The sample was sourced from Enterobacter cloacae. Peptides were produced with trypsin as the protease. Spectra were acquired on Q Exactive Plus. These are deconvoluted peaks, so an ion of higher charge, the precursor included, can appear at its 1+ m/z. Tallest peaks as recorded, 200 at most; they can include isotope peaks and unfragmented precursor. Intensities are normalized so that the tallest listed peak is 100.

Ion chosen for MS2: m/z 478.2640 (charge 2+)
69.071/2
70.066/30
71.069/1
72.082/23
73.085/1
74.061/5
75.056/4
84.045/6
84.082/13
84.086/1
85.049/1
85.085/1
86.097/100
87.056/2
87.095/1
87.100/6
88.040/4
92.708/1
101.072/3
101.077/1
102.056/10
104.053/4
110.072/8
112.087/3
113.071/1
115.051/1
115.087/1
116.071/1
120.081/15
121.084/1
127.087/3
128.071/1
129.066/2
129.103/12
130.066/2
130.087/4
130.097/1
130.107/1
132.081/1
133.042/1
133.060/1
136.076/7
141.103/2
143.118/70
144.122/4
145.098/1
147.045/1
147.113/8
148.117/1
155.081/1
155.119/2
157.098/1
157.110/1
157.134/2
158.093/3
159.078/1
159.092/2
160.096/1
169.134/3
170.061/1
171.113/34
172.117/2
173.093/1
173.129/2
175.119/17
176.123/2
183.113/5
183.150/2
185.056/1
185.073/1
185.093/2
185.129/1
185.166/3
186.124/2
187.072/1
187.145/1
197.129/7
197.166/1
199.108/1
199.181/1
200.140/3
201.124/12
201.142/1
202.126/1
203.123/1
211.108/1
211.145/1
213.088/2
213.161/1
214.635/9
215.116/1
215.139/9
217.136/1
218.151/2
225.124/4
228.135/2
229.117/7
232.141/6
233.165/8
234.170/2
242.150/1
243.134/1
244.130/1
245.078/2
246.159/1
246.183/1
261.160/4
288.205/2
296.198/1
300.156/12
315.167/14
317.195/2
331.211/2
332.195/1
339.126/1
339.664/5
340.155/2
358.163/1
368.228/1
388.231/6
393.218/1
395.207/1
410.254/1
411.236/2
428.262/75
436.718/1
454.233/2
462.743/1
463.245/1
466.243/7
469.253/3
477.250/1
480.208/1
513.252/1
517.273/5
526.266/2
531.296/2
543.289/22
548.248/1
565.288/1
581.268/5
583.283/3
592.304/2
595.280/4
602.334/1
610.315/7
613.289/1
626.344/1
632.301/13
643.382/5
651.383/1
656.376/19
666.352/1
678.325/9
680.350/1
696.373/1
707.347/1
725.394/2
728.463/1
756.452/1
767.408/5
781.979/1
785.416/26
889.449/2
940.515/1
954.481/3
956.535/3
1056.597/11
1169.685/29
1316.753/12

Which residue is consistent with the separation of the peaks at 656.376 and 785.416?
A gap of 129.040 fits glutamate (E), residue mass 129.043.

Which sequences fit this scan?
GIEIDPVGR
Conf.: confident

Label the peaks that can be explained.
- 70.07: immonium P
- 71.07: immonium P iso1
- 72.08: immonium V
- 73.09: immonium V iso1
- 84.05: immonium E-H2O
- 85.05: immonium E-H2O iso1
- 86.10: immonium L/I
- 87.10: immonium L/I iso1
- 88.04: immonium D
- 102.06: immonium E
- 112.09: immonium R-NH3
- 129.10: int. VG-CO
- 143.12: a2
- 144.12: a2 iso1
- 157.10: int. VG
- 157.11: y1-H2O
- 158.09: y1-NH3
- 169.13: int. PV-CO
- 171.11: b2
- 172.12: b2 iso1
- 175.12: y1
- 176.12: y1 iso1
- 185.09: int. DP-CO
- 197.13: int. PV
- 201.12: int. ID-CO
- 202.13: int. ID-CO iso1
- 213.09: int. DP
- 214.64: y4++
- 215.12: y2-NH3
- 215.14: int. IE-CO
- 225.12: int. IE-H2O
- 229.12: int. ID
- 232.14: y2
- 243.13: int. IE
- 300.16: b3
- 331.21: y3
- 358.16: int. EID
- 410.25: y4-H2O
- 411.24: y4-NH3
- 428.26: y4
- 526.27: y5-NH3
- 543.29: y5
- 656.38: y6
- 767.41: y7-H2O
- 785.42: y7